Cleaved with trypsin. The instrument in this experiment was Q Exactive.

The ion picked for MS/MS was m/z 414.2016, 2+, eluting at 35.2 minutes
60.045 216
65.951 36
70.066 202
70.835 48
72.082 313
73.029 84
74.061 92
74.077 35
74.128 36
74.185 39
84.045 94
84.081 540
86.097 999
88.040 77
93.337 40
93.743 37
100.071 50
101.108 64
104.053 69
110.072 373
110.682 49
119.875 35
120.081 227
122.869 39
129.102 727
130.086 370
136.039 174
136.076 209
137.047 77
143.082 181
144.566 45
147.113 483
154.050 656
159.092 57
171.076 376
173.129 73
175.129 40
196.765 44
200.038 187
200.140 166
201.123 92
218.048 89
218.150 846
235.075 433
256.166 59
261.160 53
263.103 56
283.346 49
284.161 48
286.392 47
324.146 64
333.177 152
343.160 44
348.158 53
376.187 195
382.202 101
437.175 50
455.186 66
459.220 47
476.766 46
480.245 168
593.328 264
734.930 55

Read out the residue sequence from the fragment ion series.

With m/z 414.2016 and charge 2+, the precursor has a neutral mass of 826.389 Da.

The y series goes from the C-terminus, and its starting value is water plus a proton (19.018):
y1 147.113: +128.095 = K
y2 218.150: +71.037 = A
y3 333.177: +115.027 = D
y4 480.245: +147.068 = F
y5 593.328: +113.083 = L/I
Last y ion to whole peptide (MH+): 234.07 = tentatively M(+15.99) + S, order unknown

b ions, from the N-terminus, starting at a proton (1.007):
b2 235.075: +234.068 = tentatively M(+15.99) + S, order unknown
b3 348.158: +113.083 = L/I

Sequence with mass gaps: <gap 234.068>LFDAK. L stands for leucine or isoleucine, which have the same mass.

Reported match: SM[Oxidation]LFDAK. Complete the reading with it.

SM[Oxidation] weighs 234.067, for the gap of 234.068.
Total: 826.389 Da calculated, 826.389 Da from the precursor.

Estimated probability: 99%
Fragment matches: 147.113 -> y_1, 218.150 -> y_2, 333.177 -> y_3, 480.245 -> y_4, 593.328 -> y_5, 235.075 -> b_2, 348.158 -> b_3, 129.102 -> y_1-H2O, 130.086 -> y_1-NH3, 200.140 -> y_2-H2O, 201.123 -> y_2-NH3, 171.076 -> b_2-CH4SO, 284.161 -> b_3-CH4SO, 60.045 -> a_1, 382.202 -> parent-CH4SO++, 261.160 -> int. LF, 263.103 -> int. FD, 376.187 -> int. LFD, 84.081 -> immonium K-NH3, 86.097 -> immonium L/I, 88.040 -> immonium D, 101.108 -> immonium K, 104.053 -> immonium M, 120.081 -> immonium F